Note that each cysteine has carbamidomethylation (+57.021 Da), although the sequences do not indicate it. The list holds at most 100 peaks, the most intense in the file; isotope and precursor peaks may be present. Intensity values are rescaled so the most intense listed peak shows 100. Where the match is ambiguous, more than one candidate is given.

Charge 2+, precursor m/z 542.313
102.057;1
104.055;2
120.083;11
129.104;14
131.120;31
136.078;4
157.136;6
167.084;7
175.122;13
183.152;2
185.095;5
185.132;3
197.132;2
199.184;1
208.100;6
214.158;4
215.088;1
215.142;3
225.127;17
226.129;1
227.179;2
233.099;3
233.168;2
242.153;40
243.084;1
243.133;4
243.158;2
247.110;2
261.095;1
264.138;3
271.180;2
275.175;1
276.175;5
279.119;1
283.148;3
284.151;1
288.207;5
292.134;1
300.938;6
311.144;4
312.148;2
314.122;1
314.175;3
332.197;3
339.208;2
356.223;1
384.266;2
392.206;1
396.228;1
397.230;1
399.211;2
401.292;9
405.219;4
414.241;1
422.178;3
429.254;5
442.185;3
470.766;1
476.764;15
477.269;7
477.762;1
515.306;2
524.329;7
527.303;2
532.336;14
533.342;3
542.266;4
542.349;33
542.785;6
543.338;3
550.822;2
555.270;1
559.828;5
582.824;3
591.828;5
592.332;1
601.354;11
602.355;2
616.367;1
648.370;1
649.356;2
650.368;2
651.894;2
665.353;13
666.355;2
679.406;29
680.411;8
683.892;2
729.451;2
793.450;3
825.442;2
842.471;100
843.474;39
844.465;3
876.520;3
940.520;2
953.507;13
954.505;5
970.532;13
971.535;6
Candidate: IQYFMLLR, secure
Modifications: none
Formula: C52H82N12O11S
Theoretical neutral mass: 1082.5947 Da
Backbone bonds with an ion: 7 of 7
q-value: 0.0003
Stretches of unproven order: none
Peak assignments:
ion	m/z
Imm-M	104.06
Imm-F	120.08
Imm-Y	136.08
y(1)	175.12
internal LL-CO	199.18
a(2)	214.16
b(2)-NH3	225.13
b(2)-NH3 13C	226.13
internal LL	227.18
b(2)	242.15
b(2) 13C	243.16
internal QY-CO	264.14
y(2)-NH3	271.18
internal FM	279.12
internal YF-CO	283.15
y(2)	288.21
internal QY	292.13
internal YF	311.14
internal YF 13C	312.15
y(3)-NH3	384.27
internal FML	392.21
y(3)	401.29
b(3)	405.22
internal YFM	442.19
y(4)-NH3	515.31
y(4)	532.34
y(4) 13C	533.34
internal YFML	555.27
y(5)	679.41
y(5) 13C	680.41
y(6)-NH3	825.44
y(6)	842.47
y(6) 13C	843.47
y(7)-NH3	953.51
y(7)-NH3 13C	954.51
y(7)	970.53
y(7) 13C	971.54

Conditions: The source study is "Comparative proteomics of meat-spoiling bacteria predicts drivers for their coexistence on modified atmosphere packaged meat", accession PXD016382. Sample conditions: material: bacterial cells; medium: meat simulation medium; time: exponential growth phase. The digesting enzyme was trypsin. Fragment spectra were generated by HCD and measured on Q Exactive HF-X.